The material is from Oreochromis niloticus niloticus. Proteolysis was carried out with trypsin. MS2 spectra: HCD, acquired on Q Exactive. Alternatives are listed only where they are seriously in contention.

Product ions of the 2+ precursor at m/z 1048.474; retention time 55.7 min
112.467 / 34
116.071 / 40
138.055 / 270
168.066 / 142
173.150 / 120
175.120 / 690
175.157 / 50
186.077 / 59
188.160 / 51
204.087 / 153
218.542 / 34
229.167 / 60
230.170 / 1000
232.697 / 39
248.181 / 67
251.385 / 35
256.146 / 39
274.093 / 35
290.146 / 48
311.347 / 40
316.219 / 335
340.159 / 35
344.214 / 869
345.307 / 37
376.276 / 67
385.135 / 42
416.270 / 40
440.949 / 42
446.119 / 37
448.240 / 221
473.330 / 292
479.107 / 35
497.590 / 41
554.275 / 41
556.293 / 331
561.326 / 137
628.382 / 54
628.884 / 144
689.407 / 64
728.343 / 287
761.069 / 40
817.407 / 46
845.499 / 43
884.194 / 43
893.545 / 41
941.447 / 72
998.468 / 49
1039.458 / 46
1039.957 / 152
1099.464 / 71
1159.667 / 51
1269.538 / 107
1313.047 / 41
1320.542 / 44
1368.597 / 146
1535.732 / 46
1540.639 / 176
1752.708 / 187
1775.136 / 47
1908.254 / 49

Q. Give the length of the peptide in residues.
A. Residues: 16.

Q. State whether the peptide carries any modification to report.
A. Yes. To report: a TMT 6/10/11-plex tag on the N-terminus and carbamidomethylation on C11.

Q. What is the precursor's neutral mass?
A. 2094.933 Da; that is (m/z − 1.00728) times 2.

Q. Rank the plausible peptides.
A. [TMT6plex]-NPDGDVNGPWC[Carbamidomethyl]YTTDR
Conf.: confident, 99%

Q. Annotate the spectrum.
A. 175.120 y1; 230.170 intact tag; 290.146 y2; 316.219 a1; 344.214 b1; 385.135 int PDGD; 556.293 b3; 728.343 b5; 941.447 b7; 998.468 b8; 1039.458 p-H2O^2; 1039.957 p-NH3^2; 1269.538 y10; 1368.597 y11; 1540.639 y13; 1752.708 y15

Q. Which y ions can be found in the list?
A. y1, y2, y10, y11, y13 and y15.

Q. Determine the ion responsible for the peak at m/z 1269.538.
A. m/z: 1269.538 | Ion: y10 | Description: the last 10 residues (NGPWCYTTDR), charge 1+